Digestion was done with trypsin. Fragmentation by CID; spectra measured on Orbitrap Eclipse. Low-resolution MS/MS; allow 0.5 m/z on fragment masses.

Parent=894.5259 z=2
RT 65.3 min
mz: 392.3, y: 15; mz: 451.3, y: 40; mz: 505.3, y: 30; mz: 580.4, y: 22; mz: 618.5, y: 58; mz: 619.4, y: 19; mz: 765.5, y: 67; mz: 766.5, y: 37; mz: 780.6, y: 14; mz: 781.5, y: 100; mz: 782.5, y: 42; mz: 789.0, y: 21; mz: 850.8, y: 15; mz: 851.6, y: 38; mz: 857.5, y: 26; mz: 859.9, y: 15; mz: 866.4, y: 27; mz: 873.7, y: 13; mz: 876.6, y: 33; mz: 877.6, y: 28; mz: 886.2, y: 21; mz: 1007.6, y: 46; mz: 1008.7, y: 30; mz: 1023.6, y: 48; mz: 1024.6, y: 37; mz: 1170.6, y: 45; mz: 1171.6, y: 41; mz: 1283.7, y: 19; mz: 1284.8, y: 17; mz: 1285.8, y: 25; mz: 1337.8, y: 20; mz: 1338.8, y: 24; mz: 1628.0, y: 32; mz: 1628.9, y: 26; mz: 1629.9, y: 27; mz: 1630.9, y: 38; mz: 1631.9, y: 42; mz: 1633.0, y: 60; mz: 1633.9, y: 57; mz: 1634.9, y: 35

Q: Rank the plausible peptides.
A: (tmtpro)-SLLYLEGQEK(tmtpro) 99%

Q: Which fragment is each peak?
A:
451.3 → y1
580.4 → y2
765.5 → y4
1007.6 → y6
1170.6 → y7
1283.7 → y8
392.3 → b1
505.3 → b2
618.5 → b3
781.5 → b4
1023.6 → b6
1337.8 → b9
876.6 → b5-H2O
619.4 → b3 13C
766.5 → y4 13C
782.5 → b4 13C
1008.7 → y6 13C
1024.6 → b6 13C
1171.6 → y7 13C
1284.8 → y8 13C

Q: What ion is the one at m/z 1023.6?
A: The peak at m/z 1023.6 comes from b6, that is, the first 6 residues (SLLYLE), charge 1+.

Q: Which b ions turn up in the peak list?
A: b1, b2, b3, b4, b6 and b9.

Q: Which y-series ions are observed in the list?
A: y1, y2, y4, y6, y7 and y8.